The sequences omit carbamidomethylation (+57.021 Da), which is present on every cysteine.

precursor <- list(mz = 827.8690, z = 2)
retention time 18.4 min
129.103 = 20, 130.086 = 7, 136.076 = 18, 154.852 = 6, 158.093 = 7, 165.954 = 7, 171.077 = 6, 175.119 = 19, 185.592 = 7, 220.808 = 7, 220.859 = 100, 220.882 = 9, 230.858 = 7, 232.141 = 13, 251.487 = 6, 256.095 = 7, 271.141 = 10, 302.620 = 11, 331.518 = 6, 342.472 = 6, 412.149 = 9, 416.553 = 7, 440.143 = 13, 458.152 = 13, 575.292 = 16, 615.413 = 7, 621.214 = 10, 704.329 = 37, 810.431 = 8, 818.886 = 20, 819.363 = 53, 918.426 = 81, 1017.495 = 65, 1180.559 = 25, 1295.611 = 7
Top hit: GTDSNYVVDENTQGR (confidence 99%)
Modified residues: none | Elemental formula: C66H103N21O29 | Mass error: +0.2 ppm | Intensity explained: 56% | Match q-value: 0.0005 | Protein's organism: Plasmodium falciparum | Order not shown by the fragments: G1-N5, N11-Q13
Fragment matches:
y8 918.426
y9 1017.495
y7 819.363
y6 704.329
y10 1180.559
y1 175.119
immonium Y 136.076
y5 575.292
y2 232.141
b5-NH3 458.152
b6-NH3 621.214
b3-H2O 256.095
y1-NH3 158.093

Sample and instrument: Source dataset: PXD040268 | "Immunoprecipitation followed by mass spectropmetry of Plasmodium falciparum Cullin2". Sample source (organism): Plasmodium falciparum 3D7. Conditions of this sample: material: asexual blood-stage parasites (saponin-isolated); genotype: PfCullin-2-cDDHA knock-in (HA-tagged); treatment: bait PfCullin-2-HA; extract: anti-HA immunoprecipitate. The enzyme used for digestion was trypsin. Spectra were recorded on Q Exactive HF using HCD fragmentation.